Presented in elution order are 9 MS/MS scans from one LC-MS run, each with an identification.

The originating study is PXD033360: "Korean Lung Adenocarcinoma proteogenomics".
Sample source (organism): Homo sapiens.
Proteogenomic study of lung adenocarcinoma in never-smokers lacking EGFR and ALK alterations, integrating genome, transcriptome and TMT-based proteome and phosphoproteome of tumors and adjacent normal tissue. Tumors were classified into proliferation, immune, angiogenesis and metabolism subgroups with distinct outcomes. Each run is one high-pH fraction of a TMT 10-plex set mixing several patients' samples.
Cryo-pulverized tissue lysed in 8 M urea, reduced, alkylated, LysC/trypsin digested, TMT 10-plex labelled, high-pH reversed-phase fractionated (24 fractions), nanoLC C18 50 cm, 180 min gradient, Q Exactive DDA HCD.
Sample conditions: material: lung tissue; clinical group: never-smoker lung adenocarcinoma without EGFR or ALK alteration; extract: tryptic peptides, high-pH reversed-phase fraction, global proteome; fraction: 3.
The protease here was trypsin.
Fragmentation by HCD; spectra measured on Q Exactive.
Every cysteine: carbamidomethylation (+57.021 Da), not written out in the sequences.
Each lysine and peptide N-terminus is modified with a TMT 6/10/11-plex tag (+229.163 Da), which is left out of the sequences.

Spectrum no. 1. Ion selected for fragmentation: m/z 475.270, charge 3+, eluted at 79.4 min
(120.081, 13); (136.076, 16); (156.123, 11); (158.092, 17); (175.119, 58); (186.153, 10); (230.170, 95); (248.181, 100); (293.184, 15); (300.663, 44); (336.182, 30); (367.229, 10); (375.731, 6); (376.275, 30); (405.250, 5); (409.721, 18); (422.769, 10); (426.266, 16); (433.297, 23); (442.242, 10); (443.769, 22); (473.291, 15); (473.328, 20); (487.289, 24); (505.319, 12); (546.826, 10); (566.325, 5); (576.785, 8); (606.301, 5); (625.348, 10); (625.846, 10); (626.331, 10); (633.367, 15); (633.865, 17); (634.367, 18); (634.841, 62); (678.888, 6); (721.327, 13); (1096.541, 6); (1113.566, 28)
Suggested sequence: EKQEFER, 0.90
Elemental formula: C57[13C]8H104N14[15N]2O19 | Backbone bonds with an ion: 3 of 6 | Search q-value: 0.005 | Neutral mass: 1422.788 Da | Order not fixed by the main ion series: E1-Q3, F5-E6
Identified fragments: intact tag at 230.170, y1 at 175.119, b4(2+) at 487.289, y1-NH3 at 158.092, imm F at 120.081, b6(2+) isotope at 625.846, b6(2+) at 625.348, b3(2+) at 422.769

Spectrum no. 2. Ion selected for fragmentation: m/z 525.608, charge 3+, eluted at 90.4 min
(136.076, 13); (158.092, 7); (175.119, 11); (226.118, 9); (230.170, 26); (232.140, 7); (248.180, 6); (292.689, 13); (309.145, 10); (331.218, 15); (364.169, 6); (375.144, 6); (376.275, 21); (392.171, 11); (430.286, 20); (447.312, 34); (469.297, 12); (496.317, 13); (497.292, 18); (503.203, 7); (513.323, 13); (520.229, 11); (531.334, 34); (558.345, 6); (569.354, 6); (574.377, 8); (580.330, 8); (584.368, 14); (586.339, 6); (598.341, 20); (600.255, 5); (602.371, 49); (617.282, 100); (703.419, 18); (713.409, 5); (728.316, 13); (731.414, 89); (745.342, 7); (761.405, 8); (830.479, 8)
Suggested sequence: TVTAEVQPQCGR, 0.99
Elemental formula: C62[13C]4H112N19[15N]O22S | Backbone bonds with an ion: 11 of 11 | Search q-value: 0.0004 | Neutral mass: 1573.802 Da | Order not fixed by the main ion series: none
Identified fragments: y5 at 617.282, b5 at 731.414, b4 at 602.371, b3 at 531.334, intact tag at 230.170, b2 at 430.286, a5 at 703.419, b1 at 331.218, b3-H2O at 513.323, y6-NH3 at 728.316, y3 at 392.171, y4 at 520.229, y1 at 175.119, y5(2+) at 309.145, int(QP) at 226.118, b6 at 830.479, a4 at 574.377, y4-NH3 at 503.203, y1-NH3 at 158.092, y6 at 745.342, y2 at 232.140, y3-NH3 at 375.144, b5-H2O at 713.409, y5-NH3 at 600.255

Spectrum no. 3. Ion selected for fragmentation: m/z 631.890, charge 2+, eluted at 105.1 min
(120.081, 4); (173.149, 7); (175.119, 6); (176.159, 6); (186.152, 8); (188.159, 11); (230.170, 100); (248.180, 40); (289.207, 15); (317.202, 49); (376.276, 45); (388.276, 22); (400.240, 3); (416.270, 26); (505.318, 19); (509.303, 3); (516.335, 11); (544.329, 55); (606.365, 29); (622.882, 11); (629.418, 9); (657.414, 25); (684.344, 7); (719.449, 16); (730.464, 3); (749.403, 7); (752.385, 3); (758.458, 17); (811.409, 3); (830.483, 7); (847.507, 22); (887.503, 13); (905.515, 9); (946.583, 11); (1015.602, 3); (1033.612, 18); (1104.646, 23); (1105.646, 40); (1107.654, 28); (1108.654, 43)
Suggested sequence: SVQLTEK, 0.99
Elemental formula: C50[13C]8H101N11[15N]2O17 | Backbone bonds with an ion: 6 of 6 | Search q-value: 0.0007 | Neutral mass: 1261.765 Da | Order not fixed by the main ion series: none
Identified fragments: intact tag at 230.170, b3 at 544.329, b1 at 317.202, y1 at 376.276, y3 at 606.365, b2 at 416.270, b4 at 657.414, a2 at 388.276, y5 at 847.507, y2 at 505.318, b5 at 758.458, y4 at 719.449, a1 at 289.207, b6 at 887.503, p-H2O(2+) at 622.882, a3 at 516.335, y6 at 946.583, a4 at 629.418, y5-NH3 at 830.483, a5 at 730.464

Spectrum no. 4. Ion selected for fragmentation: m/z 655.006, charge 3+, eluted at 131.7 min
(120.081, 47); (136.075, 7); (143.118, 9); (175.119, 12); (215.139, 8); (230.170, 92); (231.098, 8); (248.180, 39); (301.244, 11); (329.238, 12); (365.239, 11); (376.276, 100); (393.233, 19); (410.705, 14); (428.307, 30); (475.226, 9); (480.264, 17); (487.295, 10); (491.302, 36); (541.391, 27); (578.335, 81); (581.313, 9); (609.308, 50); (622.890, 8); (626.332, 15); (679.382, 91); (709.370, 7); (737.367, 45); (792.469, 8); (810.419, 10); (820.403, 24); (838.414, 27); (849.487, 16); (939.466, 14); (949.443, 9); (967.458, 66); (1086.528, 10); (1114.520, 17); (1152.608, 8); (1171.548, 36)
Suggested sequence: YSEQTEFGITSDK, 0.99
Elemental formula: C81[13C]8H137N17[15N]2O30 | Backbone bonds with an ion: 12 of 12 | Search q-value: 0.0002 | Neutral mass: 1961.996 Da | Order not fixed by the main ion series: none
Identified fragments: y1 at 376.276, intact tag at 230.170, y4 at 679.382, y3 at 578.335, b6 at 967.458, b3 at 609.308, imm F at 120.081, b4 at 737.367, y2 at 491.302, b8 at 1171.548, b5 at 838.414, b5-H2O at 820.403, b1 at 393.233, b7 at 1114.520, b2 at 480.264, y6 at 849.487, a6 at 939.466, a1 at 365.239, a5 at 810.419, a7 at 1086.528, b6-H2O at 949.443, a3 at 581.313, y5 at 792.469, int(TE) at 231.098, int(IT) at 215.139, imm Y at 136.075, a4 at 709.370

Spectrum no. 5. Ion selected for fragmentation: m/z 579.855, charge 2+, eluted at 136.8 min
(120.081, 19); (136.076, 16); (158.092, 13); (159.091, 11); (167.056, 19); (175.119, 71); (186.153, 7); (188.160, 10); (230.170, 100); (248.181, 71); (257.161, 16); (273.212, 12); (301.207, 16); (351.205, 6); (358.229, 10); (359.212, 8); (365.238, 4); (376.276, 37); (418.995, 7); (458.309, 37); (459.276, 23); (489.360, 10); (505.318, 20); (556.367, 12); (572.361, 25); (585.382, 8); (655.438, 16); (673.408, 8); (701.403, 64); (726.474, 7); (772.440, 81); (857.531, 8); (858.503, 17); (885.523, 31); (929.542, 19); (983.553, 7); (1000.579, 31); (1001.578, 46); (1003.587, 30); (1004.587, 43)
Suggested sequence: AGTLEALVR, 0.99
Elemental formula: C48[13C]4H92N13[15N]O15 | Backbone bonds with an ion: 8 of 8 | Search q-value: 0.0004 | Neutral mass: 1157.695 Da | Order not fixed by the main ion series: none
Identified fragments: intact tag at 230.170, b6 at 772.440, y1 at 175.119, b5 at 701.403, y4 at 458.309, b7 at 885.523, b4 at 572.361, b3 at 459.276, y8 at 858.503, b1 at 301.207, y2-NH3 at 257.161, y1-NH3 at 158.092, a1 at 273.212, b2 at 358.229, a7 at 857.531, a5 at 673.408

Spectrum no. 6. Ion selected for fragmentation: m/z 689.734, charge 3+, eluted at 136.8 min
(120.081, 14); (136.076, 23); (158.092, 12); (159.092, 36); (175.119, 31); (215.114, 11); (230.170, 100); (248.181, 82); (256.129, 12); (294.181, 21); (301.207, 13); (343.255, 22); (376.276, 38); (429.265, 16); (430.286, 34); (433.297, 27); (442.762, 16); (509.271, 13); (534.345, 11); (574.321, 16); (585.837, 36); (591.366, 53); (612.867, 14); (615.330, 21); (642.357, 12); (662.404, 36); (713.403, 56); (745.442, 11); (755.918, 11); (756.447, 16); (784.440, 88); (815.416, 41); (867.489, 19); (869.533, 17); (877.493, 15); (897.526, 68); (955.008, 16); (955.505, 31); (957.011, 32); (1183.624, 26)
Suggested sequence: LSPGEALPPVSQAGTGK, 0.99
Elemental formula: C86[13C]8H157N21[15N]2O28 | Backbone bonds with an ion: 11 of 16 | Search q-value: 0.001 | Neutral mass: 2066.180 Da | Order not fixed by the main ion series: P3-E5, P8-V10, S11-Q12
Identified fragments: intact tag at 230.170, b6 at 784.440, b7 at 897.526, b5 at 713.403, y4 at 591.366, y1 at 376.276, y10(2+) at 585.837, y5 at 662.404, b2 at 430.286, y2 at 433.297, b1 at 343.255, int(PPV) at 294.181, a7 at 869.533, a6 at 756.447, y7 at 877.493, int(PPVSQ) at 509.271, y3 at 534.345

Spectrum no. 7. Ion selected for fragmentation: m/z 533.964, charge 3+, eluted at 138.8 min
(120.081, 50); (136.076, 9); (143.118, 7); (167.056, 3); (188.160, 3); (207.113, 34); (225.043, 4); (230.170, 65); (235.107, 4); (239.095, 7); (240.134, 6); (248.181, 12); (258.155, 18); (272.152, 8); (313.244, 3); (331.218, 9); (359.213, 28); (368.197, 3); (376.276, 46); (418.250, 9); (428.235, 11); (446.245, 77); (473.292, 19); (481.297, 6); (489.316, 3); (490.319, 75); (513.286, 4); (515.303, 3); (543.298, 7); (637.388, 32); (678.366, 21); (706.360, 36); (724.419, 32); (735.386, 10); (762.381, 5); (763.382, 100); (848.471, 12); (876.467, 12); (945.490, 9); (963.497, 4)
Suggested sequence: ESPYGLSFNK, 0.99
Elemental formula: C68[13C]8H116N14[15N]2O21 | Backbone bonds with an ion: 9 of 9 | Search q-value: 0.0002 | Neutral mass: 1598.870 Da | Order not fixed by the main ion series: none
Identified fragments: b5 at 763.382, b2 at 446.245, y2 at 490.319, intact tag at 230.170, imm F at 120.081, y1 at 376.276, b4 at 706.360, int(SF-CO) at 207.113, y4 at 724.419, y3 at 637.388, b1 at 359.213, a4 at 678.366, y2-NH3 at 473.292, a6 at 848.471, b6 at 876.467, b2-H2O at 428.235, a5 at 735.386, a2 at 418.250, b7-H2O at 945.490, imm Y at 136.076, a1 at 331.218, b3 at 543.298, int(SF) at 235.107, b7 at 963.497, a3 at 515.303

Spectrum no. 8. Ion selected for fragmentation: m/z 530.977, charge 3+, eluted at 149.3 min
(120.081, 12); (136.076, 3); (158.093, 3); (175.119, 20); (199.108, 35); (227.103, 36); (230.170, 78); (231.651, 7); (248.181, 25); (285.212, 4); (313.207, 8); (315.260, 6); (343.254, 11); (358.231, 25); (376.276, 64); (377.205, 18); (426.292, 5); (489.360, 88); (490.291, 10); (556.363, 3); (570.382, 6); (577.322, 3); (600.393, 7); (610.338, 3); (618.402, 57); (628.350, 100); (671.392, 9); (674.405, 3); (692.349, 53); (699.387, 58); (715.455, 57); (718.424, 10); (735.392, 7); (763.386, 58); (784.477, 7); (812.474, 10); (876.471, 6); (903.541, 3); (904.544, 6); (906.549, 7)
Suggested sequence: M[+15.9949]ISDAIPELK, 0.99
Elemental formula: C65[13C]8H125N13[15N]2O21S | Backbone bonds with an ion: 9 of 9 | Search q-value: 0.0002 | Neutral mass: 1589.909 Da | Order not fixed by the main ion series: none
Identified fragments: b4-CH4SO at 628.350, y2 at 489.360, intact tag at 230.170, y1 at 376.276, b5-CH4SO at 699.387, b5 at 763.386, y4 at 715.455, y3 at 618.402, b4 at 692.349, int(PE) at 227.103, int(PE-CO) at 199.108, y4(2+) at 358.231, b1 at 377.205, b2 at 490.291, b6-CH4SO at 812.474, y3-H2O at 600.393, a5 at 735.392, b6 at 876.471, b2-CH4SO at 426.292, b3 at 577.322

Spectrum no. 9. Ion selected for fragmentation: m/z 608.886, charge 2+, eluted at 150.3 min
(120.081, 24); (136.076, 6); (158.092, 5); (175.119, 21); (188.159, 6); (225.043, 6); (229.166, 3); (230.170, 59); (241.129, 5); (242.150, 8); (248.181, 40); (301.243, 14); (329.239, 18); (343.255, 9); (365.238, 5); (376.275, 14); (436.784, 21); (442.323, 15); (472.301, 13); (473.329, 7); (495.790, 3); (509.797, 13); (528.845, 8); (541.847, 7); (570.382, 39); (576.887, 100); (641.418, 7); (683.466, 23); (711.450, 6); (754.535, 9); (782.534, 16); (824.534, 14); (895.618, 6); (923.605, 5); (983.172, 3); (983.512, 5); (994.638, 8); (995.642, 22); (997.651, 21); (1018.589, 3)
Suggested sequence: VIQIVLM[+15.9949]R, 0.99
Elemental formula: C52[13C]4H102N13[15N]O13S | Backbone bonds with an ion: 7 of 7 | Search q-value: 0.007 | Neutral mass: 1215.757 Da | Order not fixed by the main ion series: none
Identified fragments: p-CH4SO(2+) at 576.887, intact tag at 230.170, b3 at 570.382, b4 at 683.466, y1 at 175.119, b1 at 329.239, b5 at 782.534, b2 at 442.323, y7-CH4SO at 824.534, a1 at 301.243, a5 at 754.535, y6-CH4SO at 711.450, b6 at 895.618, y1-NH3 at 158.092